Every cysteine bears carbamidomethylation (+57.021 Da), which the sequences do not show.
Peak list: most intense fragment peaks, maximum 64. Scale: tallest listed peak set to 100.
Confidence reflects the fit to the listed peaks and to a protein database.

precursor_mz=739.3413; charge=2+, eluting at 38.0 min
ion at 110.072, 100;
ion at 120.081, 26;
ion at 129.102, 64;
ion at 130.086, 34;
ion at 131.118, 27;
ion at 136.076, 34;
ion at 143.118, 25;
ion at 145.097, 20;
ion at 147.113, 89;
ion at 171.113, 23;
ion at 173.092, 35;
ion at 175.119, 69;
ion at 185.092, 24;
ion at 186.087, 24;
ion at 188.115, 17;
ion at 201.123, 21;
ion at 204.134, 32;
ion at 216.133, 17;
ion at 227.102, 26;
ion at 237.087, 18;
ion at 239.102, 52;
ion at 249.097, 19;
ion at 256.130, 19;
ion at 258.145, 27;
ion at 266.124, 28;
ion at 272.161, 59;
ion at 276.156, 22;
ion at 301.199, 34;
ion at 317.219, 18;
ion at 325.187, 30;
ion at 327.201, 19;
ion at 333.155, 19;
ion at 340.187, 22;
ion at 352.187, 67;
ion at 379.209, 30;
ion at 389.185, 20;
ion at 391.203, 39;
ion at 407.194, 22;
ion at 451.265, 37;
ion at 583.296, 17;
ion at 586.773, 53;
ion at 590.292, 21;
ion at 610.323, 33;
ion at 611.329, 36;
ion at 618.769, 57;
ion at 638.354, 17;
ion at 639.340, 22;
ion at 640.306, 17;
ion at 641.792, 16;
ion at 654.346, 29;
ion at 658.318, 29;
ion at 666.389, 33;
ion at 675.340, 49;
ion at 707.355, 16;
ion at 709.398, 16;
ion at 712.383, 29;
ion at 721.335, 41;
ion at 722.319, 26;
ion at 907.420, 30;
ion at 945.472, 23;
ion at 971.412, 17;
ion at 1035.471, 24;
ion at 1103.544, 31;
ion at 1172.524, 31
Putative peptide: LQHQEM(ox)EDYLR
Match probability: 98%
Competing matches: -
Chemical formula: C62H96N18O22S | Calculated monoisotopic mass: 1476.6667 Da | Explained intensity: 22% | Cleavages seen: 5 of 10 | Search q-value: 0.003 | Species: Caenorhabditis elegans | Observed mass: 1476.668 Da | Order not shown by the fragments: L1-Q2, E5-D8, Y9-L10
Ion assignments:
ion at 110.072, 100 immonium H;
ion at 120.081, 26 none;
ion at 129.102, 64 none;
ion at 130.086, 34 none;
ion at 131.118, 27 none;
ion at 136.076, 34 immonium Y;
ion at 143.118, 25 none;
ion at 145.097, 20 none;
ion at 147.113, 89 none;
ion at 171.113, 23 none;
ion at 173.092, 35 none;
ion at 175.119, 69 y1+;
ion at 185.092, 24 none;
ion at 186.087, 24 none;
ion at 188.115, 17 none;
ion at 201.123, 21 none;
ion at 204.134, 32 none;
ion at 216.133, 17 none;
ion at 227.102, 26 none;
ion at 237.087, 18 none;
ion at 239.102, 52 none;
ion at 249.097, 19 none;
ion at 256.130, 19 none;
ion at 258.145, 27 none;
ion at 266.124, 28 none;
ion at 272.161, 59 none;
ion at 276.156, 22 none;
ion at 301.199, 34 none;
ion at 317.219, 18 none;
ion at 325.187, 30 none;
ion at 327.201, 19 none;
ion at 333.155, 19 none;
ion at 340.187, 22 none;
ion at 352.187, 67 none;
ion at 379.209, 30 b3+;
ion at 389.185, 20 none;
ion at 391.203, 39 none;
ion at 407.194, 22 none;
ion at 451.265, 37 y3+;
ion at 583.296, 17 none;
ion at 586.773, 53 y9-CH4SO++;
ion at 590.292, 21 none;
ion at 610.323, 33 none;
ion at 611.329, 36 none;
ion at 618.769, 57 y9++;
ion at 638.354, 17 none;
ion at 639.340, 22 none;
ion at 640.306, 17 none;
ion at 641.792, 16 none;
ion at 654.346, 29 none;
ion at 658.318, 29 none;
ion at 666.389, 33 none;
ion at 675.340, 49 none;
ion at 707.355, 16 none;
ion at 709.398, 16 none;
ion at 712.383, 29 none;
ion at 721.335, 41 none;
ion at 722.319, 26 none;
ion at 907.420, 30 y7-CH4SO+;
ion at 945.472, 23 none;
ion at 971.412, 17 y7+;
ion at 1035.471, 24 y8-CH4SO+;
ion at 1103.544, 31 none;
ion at 1172.524, 31 none

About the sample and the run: Species in the dataset: Caenorhabditis elegans and Homo sapiens. Digest: trypsin. Spectra from Q Exactive HF, fragmentation method HCD.